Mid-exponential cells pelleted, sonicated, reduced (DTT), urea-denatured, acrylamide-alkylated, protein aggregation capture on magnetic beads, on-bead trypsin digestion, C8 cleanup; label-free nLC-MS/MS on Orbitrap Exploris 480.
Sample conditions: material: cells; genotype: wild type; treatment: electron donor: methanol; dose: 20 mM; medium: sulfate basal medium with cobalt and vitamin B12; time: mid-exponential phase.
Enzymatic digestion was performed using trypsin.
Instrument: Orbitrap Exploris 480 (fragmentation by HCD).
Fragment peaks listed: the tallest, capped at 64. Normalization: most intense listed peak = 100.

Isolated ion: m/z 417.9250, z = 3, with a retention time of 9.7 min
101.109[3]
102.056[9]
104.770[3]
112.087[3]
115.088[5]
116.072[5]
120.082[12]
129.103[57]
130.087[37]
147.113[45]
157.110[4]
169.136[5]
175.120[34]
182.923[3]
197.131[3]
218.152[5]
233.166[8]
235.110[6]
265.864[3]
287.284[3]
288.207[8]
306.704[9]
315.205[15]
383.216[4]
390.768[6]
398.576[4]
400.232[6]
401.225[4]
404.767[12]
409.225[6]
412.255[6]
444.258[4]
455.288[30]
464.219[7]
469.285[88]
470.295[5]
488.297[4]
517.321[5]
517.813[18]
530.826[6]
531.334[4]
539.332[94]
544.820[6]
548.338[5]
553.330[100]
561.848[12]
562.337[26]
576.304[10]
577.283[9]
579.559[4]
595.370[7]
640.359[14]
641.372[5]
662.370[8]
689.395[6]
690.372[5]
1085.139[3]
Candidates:
  RVLSRPVEPAK [99%]
PTMs: none
Calculated mass: 1250.7459 Da
Matched intensity: 66%
Bonds covered: 6 of 10
Protein match: Sensory/regulatory protein RpfC (C3Y92_08115, A0A4P6HJY6)
Residues: 795-805
Precursor neutral mass: 1250.753 Da
Order not fixed by the main ion series: V2-R5, P6-V7
Interpreted peaks: y1 = 147.113, y2 = 218.152, y3 = 315.205, y10++ = 548.338, b5++ = 306.704, b7++ = 404.767, b8++ = 469.285, b9++ = 517.813, b10++ = 553.330, y1-H2O = 129.103, y1-NH3 = 130.087, y10-H2O++ = 539.332, b2-NH3++ = 120.082, b5-NH3 = 595.370, b10-NH3++ = 544.820, parent-NH3+++ = 412.255, internal PV-CO = 169.136, internal PV = 197.131, imm K = 101.109, imm E = 102.056, imm R-NH3 = 112.087